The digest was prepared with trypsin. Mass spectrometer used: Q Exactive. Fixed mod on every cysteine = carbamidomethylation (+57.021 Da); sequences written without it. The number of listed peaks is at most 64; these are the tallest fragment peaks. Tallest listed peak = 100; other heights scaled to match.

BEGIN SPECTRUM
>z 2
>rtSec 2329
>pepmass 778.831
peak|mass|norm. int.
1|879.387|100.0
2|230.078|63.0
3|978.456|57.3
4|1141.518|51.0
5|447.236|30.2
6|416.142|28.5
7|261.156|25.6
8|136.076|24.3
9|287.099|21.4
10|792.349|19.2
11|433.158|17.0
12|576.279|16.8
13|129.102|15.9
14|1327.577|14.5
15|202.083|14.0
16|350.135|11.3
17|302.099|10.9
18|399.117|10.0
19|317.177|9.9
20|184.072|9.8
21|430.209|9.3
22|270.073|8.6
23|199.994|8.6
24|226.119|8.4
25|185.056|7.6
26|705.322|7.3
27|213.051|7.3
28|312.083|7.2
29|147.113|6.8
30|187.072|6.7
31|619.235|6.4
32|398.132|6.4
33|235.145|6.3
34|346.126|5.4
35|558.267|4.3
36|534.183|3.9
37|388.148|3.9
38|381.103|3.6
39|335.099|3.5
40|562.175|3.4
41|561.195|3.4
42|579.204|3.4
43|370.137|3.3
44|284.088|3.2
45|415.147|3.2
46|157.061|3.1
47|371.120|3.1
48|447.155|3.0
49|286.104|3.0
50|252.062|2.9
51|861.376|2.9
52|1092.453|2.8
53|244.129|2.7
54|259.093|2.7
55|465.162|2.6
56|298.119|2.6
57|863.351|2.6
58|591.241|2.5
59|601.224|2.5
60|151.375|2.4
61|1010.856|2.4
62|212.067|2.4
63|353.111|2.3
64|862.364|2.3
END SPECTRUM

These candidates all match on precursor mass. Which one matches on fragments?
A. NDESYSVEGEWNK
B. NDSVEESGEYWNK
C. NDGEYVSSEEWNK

C
Matched b and y fragment ions: 6 for A, 5 for B and 14 for C.

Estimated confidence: 99%
Explained peaks: 147.113 y1 +K; 261.156 y2 +N; 447.236 y3 +W; 576.279 y4 +E; 705.322 y5 +E; 792.349 y6 +S; 879.387 y7 +S; 978.456 y8 +V; 1141.518 y9 +Y; 1327.577 y11 +GE; 230.078 b2 +ND; 287.099 b3 +G; 416.142 b4 +E; 579.204 b5 +Y; 129.102 y1-H2O; 244.129 y2-NH3; 430.209 y3-NH3; 558.267 y4-H2O; 861.376 y7-H2O; 862.364 y7-NH3; 212.067 b2-H2O; 213.051 b2-NH3; 270.073 b3-NH3; 398.132 b4-H2O; 399.117 b4-NH3; 561.195 b5-H2O; 562.175 b5-NH3; 202.083 a2; 388.148 a4; 187.072 internal GE; 259.093 internal EE; 284.088 internal DGE-H2O; 302.099 internal DGE; 346.126 internal SEE; 350.135 internal GEY; 433.158 internal SSEE; 465.162 internal DGEY; 136.076 imm. Y